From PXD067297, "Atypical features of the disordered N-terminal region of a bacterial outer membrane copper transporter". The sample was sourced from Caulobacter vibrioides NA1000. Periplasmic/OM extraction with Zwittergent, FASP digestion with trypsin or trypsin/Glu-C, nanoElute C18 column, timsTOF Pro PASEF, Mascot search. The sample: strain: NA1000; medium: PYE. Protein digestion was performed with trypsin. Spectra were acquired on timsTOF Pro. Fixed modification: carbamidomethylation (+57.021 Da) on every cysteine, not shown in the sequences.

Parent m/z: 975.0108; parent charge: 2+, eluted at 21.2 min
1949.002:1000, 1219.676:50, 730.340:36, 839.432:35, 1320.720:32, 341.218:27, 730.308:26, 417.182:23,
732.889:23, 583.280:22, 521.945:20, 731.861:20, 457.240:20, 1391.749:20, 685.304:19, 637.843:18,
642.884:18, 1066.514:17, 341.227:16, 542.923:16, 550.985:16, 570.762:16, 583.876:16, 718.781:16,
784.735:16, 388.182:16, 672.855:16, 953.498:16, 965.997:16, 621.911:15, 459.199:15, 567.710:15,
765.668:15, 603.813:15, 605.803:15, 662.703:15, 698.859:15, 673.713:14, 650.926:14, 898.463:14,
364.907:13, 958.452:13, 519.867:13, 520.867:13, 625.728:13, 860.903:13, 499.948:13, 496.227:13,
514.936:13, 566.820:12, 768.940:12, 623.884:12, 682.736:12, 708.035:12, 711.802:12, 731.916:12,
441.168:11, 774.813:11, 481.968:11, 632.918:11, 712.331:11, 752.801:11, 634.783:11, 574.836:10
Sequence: VGDGSAAATPGTLDRPAAPPK (prob. 0.90)
Modifications: none | Elemental formula: C83H137N25O29 | Share of listed intensity explained: 59% | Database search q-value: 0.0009 | Taxon: Caulobacter vibrioides | Neutral mass: 1948.007 Da | Order not fixed by the main ion series: V1-A6, P10-A18, P19-K21
Fragment ions: precursor at 1949.00 | y12 at 1219.68 | b9 at 730.34 | y13 at 1320.72 | y3 at 341.22 | y14 at 1391.75 | precursor-H2O²⁺ at 966.00 | y15²⁺ at 731.92 | b9-H2O at 712.33